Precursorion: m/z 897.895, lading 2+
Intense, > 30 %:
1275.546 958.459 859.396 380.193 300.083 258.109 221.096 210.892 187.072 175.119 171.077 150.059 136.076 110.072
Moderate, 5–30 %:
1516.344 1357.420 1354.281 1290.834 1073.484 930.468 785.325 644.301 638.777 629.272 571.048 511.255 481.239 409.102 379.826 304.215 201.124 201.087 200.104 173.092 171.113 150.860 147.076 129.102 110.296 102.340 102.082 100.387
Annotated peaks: {"150.059": "y1", "187.072": "internal-GE", "221.096": "y2", "859.396": "b8", "380.193": "b3", "1275.546": "b12", "136.076": "immonium Y", "258.109": "internal-GEA", "958.459": "b9", "110.072": "immonium H", "481.239": "b4", "644.301": "b5", "1073.484": "b10", "171.113": "internal-LG", "930.468": "a9", "629.272": "b12-H2O++", "173.092": "internal-EA-CO", "201.087": "internal-EA"}
Suggested sequence: IEHTYTGGVDSDLGEAM (confidence 0.99)
PTMs: none
Formula: C75H115N19O30S
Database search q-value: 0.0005
From protein: 116 kDa U5 small nuclear ribonucleoprotein component (EFTUD2, Q15029)
Location: 449-465
Protein's organism: Homo sapiens
Neutral mass: 1793.775 Da
Cleavage: one end was not made by the enzyme
Stretches of unproven order: I1-H3, T6-G8, S11-D12, L13-E15

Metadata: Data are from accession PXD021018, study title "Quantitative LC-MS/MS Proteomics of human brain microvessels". Organism of origin: Homo sapiens. The digestion used trypsin. How were the spectra acquired? On Q Exactive HF, using HCD.